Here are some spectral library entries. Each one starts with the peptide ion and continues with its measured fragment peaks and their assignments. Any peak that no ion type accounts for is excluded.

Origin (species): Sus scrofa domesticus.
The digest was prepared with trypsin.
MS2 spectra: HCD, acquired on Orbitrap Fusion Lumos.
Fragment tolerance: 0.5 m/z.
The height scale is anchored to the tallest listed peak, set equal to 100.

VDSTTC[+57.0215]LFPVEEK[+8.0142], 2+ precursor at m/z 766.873
155.21 7 y1
187.15 15 a2
215.14 28 b2
266.19 5 y2-H2O
274.02 6 a3
284.22 22 y2
302.07 9 b3
375.08 6 a4
385.17 12 b4-H2O
395.25 8 y3-H2O
413.27 19 y3
486.08 8 b5-H2O
512.42 7 y4
609.25 100 y5
610.26 39 y5 iso1
664.31 5 b6
756.36 42 y6
869.43 39 y7
870.33 17 y7 iso1
1029.39 39 y8
1030.42 32 y8 iso1
1130.41 35 y9
1131.42 23 y9 iso1
1318.56 13 y11
1319.53 9 y11 iso1
Confidence in the match: 99%

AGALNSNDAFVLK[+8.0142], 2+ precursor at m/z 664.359
120.13 9 F immonium
129.13 9 b2
137.15 9 y1-H2O
155.03 19 y1
200.18 59 b3
268.16 30 y2
313.21 6 b4
367.23 13 y3
410.05 8 b5-NH3
427.22 7 b5
514.36 10 y4
585.30 45 y5
814.39 24 y7
901.42 54 y8
902.41 21 y8 iso1
1015.47 100 y9
1016.47 37 y9 iso1
1128.52 12 y10
1129.54 8 y10 iso1
Confidence in the match: 99%

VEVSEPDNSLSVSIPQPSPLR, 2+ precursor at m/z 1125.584
201.08 5 a2
229.16 20 b2
328.23 7 b3
385.23 7 y3
397.27 6 b4-H2O
415.17 6 b4
516.12 5 a5
526.15 12 b5-H2O
544.23 12 b5
569.30 22 y5
570.34 7 y5 iso1
697.32 5 y6
794.39 100 y7
795.39 53 y7 iso1
853.27 4 b8-NH3
854.16 19 y16²⁺
907.52 11 y8
908.63 5 y8 iso1
994.43 33 y9
995.40 22 y9 iso1
1052.44 4 b10-H2O
1053.32 5 b10-NH3
1070.37 5 b10
1093.50 11 y10
1094.43 9 y10 iso1
1140.36 4 b11-NH3
1157.38 4 b11
1180.53 24 y11
1181.53 21 y11 iso1
1238.59 8 b12-H2O
1326.47 5 b13-NH3
1438.62 4 b14-H2O
1439.50 4 b14-NH3
1440.55 4 b14-NH3 iso1
1456.64 4 b14
1706.65 25 y16
Confidence in the match: 99%